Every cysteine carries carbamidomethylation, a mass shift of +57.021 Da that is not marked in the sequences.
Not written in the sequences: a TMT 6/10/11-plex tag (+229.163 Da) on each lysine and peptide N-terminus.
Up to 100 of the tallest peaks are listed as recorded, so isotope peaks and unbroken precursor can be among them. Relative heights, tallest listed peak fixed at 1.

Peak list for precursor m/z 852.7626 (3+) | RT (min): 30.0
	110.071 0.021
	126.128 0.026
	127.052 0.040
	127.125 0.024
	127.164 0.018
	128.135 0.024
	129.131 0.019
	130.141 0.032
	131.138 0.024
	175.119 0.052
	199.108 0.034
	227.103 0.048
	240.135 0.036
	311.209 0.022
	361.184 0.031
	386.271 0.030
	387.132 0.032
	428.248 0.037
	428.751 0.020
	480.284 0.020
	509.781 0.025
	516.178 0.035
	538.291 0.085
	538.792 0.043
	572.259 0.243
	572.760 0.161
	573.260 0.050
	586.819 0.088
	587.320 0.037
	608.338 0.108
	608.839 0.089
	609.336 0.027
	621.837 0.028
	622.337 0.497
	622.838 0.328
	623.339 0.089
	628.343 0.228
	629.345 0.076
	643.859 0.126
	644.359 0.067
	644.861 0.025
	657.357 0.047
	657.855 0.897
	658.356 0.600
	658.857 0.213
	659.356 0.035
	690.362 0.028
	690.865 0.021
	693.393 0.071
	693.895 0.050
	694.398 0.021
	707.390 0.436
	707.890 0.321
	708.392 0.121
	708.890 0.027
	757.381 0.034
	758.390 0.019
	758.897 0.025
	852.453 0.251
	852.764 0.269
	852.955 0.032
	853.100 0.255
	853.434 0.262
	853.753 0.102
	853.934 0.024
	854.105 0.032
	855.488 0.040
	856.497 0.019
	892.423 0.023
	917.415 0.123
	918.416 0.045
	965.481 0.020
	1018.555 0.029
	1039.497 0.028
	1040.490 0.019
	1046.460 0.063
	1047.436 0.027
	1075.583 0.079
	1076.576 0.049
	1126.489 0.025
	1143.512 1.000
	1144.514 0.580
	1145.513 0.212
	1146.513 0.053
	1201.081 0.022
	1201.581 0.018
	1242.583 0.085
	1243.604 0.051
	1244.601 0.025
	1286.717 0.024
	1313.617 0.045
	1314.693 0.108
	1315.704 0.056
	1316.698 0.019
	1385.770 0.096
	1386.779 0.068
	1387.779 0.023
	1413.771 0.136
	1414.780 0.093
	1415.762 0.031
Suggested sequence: RPVSGEYGPAAVPECEPGLGER
Confidence in the match: confident, 99%
Modified residues: only the fixed ones; Calculated mass: 2555.2641 Da; Mass error: +0.7 ppm; Bond coverage: 14 of 21; Source protein: Family with sequence similarity 169, member A (Fam169a, A0A8I6G2A6); Location: 278-299; Taxon: Rattus norvegicus; Neutral mass: 2555.266 Da
Peak labels:
ion	m/z
reporter ion	126.128
reporter ion	127.125
reporter ion	128.135
reporter ion	129.131
reporter ion	130.141
reporter ion	131.138
y1	175.119
internal PE-28	199.108
internal PE	227.103
internal PAA	240.135
y3	361.184
b1	386.271
internal PEC	387.132
b6^2+	428.248
b6^2+ 13C	428.751
b7^2+	509.781
internal PECE	516.178
b8^2+	538.291
b8^2+ 13C	538.792
y10^2+	572.259
y10^2+ 13C	572.760
y10^2+ 13C2	573.260
b9^2+	586.819
b9^2+ 13C	587.320
b10^2+	622.337
b10^2+ 13C	622.838
b10^2+ 13C2	623.339
y6	628.343
y6 13C	629.345
b11^2+	657.855
b11^2+ 13C	658.356
b11^2+ 13C2	658.857
b11^2+ 13C3	659.356
b12^2+	707.390
b12^2+ 13C	707.890
b12^2+ 13C2	708.392
b12^2+ 13C3	708.890
y7	757.381
y7 13C	758.390
precursor^3+	852.764
precursor^3+ 13C	853.100
precursor^3+ 13C2	853.434
b6	855.488
b6 13C	856.497
y8	917.415
y8 13C	918.416
b7	1018.555
y9	1046.460
b8	1075.583
y10-17	1126.489
y10	1143.512
y10 13C	1144.514
y10 13C2	1145.513
y10 13C3	1146.513
y11	1242.583
a11	1286.717
y12	1313.617
b11	1314.693
b11 13C	1315.704
b11 13C2	1316.698
a12	1385.770
a12 13C	1386.779
a12 13C2	1387.779
b12	1413.771
b12 13C	1414.780

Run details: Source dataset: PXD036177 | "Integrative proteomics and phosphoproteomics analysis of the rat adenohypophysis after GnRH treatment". Taxon: Rattus norvegicus. Digestion enzyme: trypsin. The measurements used Q Exactive HF as the mass spectrometer and HCD for fragmentation.